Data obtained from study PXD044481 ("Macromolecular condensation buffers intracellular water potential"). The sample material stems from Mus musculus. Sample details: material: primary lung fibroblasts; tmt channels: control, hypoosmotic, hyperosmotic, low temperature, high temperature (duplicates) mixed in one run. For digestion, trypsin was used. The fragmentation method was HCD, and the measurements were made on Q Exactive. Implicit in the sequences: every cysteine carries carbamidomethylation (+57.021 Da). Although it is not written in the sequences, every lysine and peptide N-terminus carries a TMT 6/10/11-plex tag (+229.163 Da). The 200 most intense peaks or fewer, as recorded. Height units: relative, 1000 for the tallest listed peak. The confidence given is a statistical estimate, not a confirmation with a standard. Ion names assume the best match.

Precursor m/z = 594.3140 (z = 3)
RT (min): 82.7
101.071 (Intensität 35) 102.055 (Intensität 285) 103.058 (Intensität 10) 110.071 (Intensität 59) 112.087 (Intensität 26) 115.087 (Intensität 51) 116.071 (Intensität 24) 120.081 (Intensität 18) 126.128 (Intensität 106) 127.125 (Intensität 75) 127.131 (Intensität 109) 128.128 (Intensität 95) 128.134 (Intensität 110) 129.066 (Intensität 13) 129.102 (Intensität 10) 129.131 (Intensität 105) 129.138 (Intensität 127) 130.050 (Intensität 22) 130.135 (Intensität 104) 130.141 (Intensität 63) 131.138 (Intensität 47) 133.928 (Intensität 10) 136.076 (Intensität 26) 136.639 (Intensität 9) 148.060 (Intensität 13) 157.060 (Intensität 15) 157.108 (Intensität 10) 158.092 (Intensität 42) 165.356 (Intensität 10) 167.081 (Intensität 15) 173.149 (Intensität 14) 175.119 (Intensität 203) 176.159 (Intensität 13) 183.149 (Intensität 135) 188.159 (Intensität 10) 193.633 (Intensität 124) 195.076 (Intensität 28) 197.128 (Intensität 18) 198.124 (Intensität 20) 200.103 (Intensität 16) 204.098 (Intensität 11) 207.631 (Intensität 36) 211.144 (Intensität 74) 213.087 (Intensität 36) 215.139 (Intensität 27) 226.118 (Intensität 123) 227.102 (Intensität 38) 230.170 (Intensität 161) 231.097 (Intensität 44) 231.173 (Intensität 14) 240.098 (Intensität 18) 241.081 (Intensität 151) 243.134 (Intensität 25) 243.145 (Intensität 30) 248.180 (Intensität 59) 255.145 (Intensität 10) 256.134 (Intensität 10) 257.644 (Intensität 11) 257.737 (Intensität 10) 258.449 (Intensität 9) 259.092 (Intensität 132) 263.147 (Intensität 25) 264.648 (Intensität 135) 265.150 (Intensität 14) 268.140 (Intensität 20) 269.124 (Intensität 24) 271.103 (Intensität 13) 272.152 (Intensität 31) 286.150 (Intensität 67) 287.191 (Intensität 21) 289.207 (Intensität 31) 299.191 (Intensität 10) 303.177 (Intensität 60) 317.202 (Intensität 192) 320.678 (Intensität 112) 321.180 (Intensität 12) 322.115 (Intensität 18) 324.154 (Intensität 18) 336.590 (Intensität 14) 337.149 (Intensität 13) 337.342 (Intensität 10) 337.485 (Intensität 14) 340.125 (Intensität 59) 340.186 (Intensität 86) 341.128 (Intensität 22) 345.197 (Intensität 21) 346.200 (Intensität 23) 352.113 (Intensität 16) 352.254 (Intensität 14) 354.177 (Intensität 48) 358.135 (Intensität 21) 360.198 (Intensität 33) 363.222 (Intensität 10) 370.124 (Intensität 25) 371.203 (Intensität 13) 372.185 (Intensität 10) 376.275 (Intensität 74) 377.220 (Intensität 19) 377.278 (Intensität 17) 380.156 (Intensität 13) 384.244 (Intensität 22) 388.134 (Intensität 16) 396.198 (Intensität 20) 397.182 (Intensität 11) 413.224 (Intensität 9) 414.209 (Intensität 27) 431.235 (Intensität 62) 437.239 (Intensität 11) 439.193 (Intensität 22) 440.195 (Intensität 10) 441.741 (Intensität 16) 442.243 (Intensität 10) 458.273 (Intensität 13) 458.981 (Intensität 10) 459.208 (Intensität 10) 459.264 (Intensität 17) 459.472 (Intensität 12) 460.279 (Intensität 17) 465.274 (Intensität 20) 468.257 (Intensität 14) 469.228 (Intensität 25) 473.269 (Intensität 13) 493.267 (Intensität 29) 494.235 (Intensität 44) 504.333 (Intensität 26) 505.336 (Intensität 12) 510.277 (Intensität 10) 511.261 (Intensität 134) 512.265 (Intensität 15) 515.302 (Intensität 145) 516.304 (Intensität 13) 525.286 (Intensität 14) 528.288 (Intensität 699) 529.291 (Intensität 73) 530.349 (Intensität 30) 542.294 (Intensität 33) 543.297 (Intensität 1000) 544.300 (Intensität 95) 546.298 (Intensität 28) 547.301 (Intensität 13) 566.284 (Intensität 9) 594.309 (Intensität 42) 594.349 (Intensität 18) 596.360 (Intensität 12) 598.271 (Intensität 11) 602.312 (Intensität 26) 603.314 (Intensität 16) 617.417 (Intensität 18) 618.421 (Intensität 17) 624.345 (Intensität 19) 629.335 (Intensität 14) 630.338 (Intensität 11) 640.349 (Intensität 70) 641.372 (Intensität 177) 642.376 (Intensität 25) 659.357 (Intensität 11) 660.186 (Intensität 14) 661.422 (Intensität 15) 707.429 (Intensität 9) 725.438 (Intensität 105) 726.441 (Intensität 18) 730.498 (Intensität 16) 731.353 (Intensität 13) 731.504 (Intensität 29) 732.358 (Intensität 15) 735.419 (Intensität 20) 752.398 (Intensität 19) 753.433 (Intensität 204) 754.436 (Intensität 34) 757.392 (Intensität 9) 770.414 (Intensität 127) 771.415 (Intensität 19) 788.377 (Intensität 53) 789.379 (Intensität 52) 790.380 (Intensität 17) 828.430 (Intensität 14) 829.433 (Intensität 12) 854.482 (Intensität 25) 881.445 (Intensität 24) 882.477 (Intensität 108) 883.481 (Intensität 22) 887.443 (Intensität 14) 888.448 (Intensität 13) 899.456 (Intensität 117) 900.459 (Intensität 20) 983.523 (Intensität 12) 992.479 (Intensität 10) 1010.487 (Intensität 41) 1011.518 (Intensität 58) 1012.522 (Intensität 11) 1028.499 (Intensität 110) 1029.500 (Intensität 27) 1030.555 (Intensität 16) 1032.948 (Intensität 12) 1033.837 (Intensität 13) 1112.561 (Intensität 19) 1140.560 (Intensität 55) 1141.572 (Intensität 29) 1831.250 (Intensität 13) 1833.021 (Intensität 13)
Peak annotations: b3 = 543.297, y4 = 528.288, imm. E = 102.055, b5 = 753.433, y1 = 175.119, b1 = 317.202, y5 = 641.372, whole tag = 230.170, internal EE-18 = 241.081, a3 = 515.302, y4^2 = 264.648, internal PL-28 = 183.149, y4-17 = 511.261, internal EE = 259.092, tag reporter = 129.138, y6 = 770.414, internal PQ = 226.118, y7 = 899.456, tag reporter = 128.134, y8 = 1028.499, tag reporter = 127.131, b6 = 882.477, tag reporter = 126.128, tag reporter = 129.131, a5 = 725.438, tag reporter = 130.135, tag reporter = 128.128, b3 13C = 544.300, internal EPL = 340.186, tag reporter = 127.125, internal PL = 211.144, y4 13C = 529.291, b4 = 640.349, y2-17 = 286.150, tag reporter = 130.141, y3 = 431.235, y2 = 303.177, b7 = 1011.518, b8 = 1140.560, internal PQQ = 354.177, tag reporter = 131.138, internal EE-28 = 231.097, y1-17 = 158.092, p^3 = 594.309, y8-18 = 1010.487, internal PE = 227.102, imm. Q = 101.071, b5 13C = 754.436, a1 = 289.207, b8 13C = 1141.572, y3-17 = 414.209, internal LE-28 = 215.139, y8 13C = 1029.500, imm. R-17 = 112.087, internal EEE-18 = 370.124, a6 = 854.482, internal LE = 243.134, internal EPLE = 469.228, y5 13C = 642.376, y7-18 = 881.445, b6 13C = 883.481, y7 13C = 900.459, b5-18 = 735.419, internal PQ-28 = 198.124, y6 13C = 771.415, a8 = 1112.561, y6-18 = 752.398, y5-17 = 624.345, internal PEP = 324.154, a5 13C = 726.441, internal EEE = 388.134, y4-17 13C = 512.265, b3-18 = 525.286, y4^2 13C = 265.150, whole tag 13C = 231.173, a3 13C = 516.304, a7 = 983.523, internal PLEEE = 598.271, b7 13C = 1012.522, internal PEPL = 437.239, y4-18 = 510.277, y1-18 = 157.108, y4-17^2 = 256.134, imm. E 13C = 103.058, y3-18 = 413.224, internal PEPLE = 566.284
Top candidate: SPEPLEEELPQQR (very strong)
PTMs: only the fixed ones
Calculated monoisotopic mass: 1779.9206 Da
Precursor error: -0.2 ppm
Intensity explained: 75%
Bond coverage: 11 of 12
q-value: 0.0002
Taxon: Mus musculus
Measured neutral mass: 1779.920 Da